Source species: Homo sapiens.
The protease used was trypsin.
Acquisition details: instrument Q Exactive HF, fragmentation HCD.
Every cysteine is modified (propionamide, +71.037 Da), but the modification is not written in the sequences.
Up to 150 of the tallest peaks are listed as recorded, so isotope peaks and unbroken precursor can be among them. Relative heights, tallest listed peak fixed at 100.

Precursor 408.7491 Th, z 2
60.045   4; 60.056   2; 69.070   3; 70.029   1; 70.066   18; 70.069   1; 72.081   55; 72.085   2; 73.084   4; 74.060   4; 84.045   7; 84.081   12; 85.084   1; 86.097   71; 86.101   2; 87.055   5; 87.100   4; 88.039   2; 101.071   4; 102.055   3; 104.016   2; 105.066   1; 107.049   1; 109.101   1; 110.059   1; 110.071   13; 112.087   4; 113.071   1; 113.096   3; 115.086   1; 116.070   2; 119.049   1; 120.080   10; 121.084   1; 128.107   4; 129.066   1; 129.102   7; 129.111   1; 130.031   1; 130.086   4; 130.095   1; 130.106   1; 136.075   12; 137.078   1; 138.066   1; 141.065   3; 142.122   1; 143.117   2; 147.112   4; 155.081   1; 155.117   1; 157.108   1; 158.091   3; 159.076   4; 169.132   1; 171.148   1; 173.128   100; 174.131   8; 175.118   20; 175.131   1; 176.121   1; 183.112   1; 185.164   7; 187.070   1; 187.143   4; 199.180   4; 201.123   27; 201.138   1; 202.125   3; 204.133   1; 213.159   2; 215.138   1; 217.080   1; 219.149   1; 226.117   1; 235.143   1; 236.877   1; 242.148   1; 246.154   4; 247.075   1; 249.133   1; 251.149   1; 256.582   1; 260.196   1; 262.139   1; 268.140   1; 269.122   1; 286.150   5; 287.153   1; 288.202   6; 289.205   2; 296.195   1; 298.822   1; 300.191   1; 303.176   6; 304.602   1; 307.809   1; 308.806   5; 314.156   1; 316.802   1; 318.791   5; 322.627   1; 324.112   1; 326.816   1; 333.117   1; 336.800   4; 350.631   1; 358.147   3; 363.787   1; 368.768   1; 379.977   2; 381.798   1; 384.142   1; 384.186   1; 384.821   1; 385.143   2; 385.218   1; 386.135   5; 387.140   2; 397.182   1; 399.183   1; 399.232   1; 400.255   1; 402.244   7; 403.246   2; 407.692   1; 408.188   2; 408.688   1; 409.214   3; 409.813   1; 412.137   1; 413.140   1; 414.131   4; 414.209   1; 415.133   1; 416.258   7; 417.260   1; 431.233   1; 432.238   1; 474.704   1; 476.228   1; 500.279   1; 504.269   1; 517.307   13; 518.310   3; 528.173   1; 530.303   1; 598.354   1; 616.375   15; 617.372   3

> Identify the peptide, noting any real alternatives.
SIVTLQR - 99%

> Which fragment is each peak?
y1 +R 175.118 | y2 +Q 303.176 | y3 +L 416.258 | y4 +T 517.307 | y5 +V 616.375 | b2 +SI 201.123 | b3 +V 300.191 | y1-H2O 157.108 | y1-NH3 158.091 | y2-NH3 286.150 | y3-NH3 399.232 | y4-NH3 500.279 | b2-H2O 183.112 | a1 60.045 | a2 173.128 | internal IV-CO 185.164 | internal TL-CO 187.143 | internal IV 213.159 | internal TL 215.138 | internal LQ 242.148 | imm. V 72.081 | imm. T 74.060 | imm. Q-NH3 84.045 | imm. L/I 86.097 | imm. Q 101.071 | imm. R-NH3 112.087 | imm. R 129.111 | imm. V M+1 73.084 | imm. L/I M+1 87.100 | a2 M+1 174.131 | y1 M+1 176.121 | b2 M+1 202.125 | y2-NH3 M+1 287.153 | y3 M+1 417.260 | y4 M+1 518.310

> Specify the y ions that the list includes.
y1, y2, y3, y4 and y5.